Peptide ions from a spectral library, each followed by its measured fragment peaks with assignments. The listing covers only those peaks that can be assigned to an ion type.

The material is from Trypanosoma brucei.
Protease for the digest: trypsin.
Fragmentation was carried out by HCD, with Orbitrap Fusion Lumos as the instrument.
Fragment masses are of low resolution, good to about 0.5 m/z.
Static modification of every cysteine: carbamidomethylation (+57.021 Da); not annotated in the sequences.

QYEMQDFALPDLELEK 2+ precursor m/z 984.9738
264.1 23 a2
274.2 11 b2-H2O
275.1 16 b2-NH3
276.2 11 y2
292.1 16 b2
389.2 24 y3
403.1 16 b3-H2O
404.2 34 b3-NH3
421.2 28 b3
518.3 13 y4
535.2 13 b4-NH3
631.4 21 y5
663.3 11 b5-NH3
777.3 13 b6-H2O
778.3 14 b6-NH3
843.5 100 y7
844.6 50 y7 iso1
956.5 27 y8
957.5 16 y8 iso1
976.2 15 precursor-H2O²⁺
995.5 12 b8-H2O
1027.6 27 y9
1028.7 15 y9 iso1
1108.5 13 b9-H2O
1174.8 22 y10
1175.7 16 y10 iso1
1289.8 22 y11
1290.8 17 y11 iso1
Assignment confidence: 99%

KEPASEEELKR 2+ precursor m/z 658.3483
175.1 16 y1
240.1 28 b2-H2O
258.1 8 b2
530.0 100 y9²⁺
585.5 22 y10-H2O²⁺
614.4 8 a6
674.4 9 y5
803.4 8 y6
890.5 19 y7
891.5 10 y7 iso1
961.6 11 y8
1058.6 85 y9
1059.5 50 y9 iso1
1187.7 12 y10
Assignment confidence: 99%

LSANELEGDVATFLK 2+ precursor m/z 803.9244
147.1 18 y1
173.1 19 a2
183.1 24 b2-H2O
201.1 19 b2
244.1 25 a3
254.1 20 b3-H2O
260.2 16 y2
407.3 23 y3
497.3 12 b5-H2O
498.3 23 b5-NH3
508.4 32 y4
515.3 23 b5
579.4 27 y5
678.5 26 y6
850.5 84 y8
851.5 32 y8 iso1
961.6 14 y9-H2O
979.6 100 y9
980.6 50 y9 iso1
1092.7 66 y10
1093.6 36 y10 iso1
1221.7 24 y11
1222.7 13 y11 iso1
1335.8 19 y12
1336.8 16 y12 iso1
1406.8 12 y13
Assignment confidence: 99%

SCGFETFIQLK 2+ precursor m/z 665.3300
120.2 24 immonium F
129.2 30 y1-H2O
147.2 25 y1
220.2 34 a2
242.3 30 y2-H2O
248.2 79 b2
260.3 28 y2
305.2 53 b3
370.4 28 y3-H2O
371.3 41 y3-NH3
388.4 45 y3
424.3 28 a4
501.4 40 y4
648.5 41 y5
749.5 53 y6
750.5 21 y6 iso1
878.7 93 y7
879.6 44 y7 iso1
1025.7 24 y8
1026.7 19 y8 iso1
1082.7 100 y9
1083.6 66 y9 iso1
Assignment confidence: 99%

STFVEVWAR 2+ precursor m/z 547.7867
120.2 86 immonium F
161.1 35 a2
175.1 28 y1
189.2 20 b2
318.2 41 b3-H2O
432.3 26 y3
531.3 42 y4
660.4 100 y5
661.4 34 y5 iso1
759.5 70 y6
760.5 26 y6 iso1
906.5 56 y7
907.5 29 y7 iso1
Assignment confidence: 99%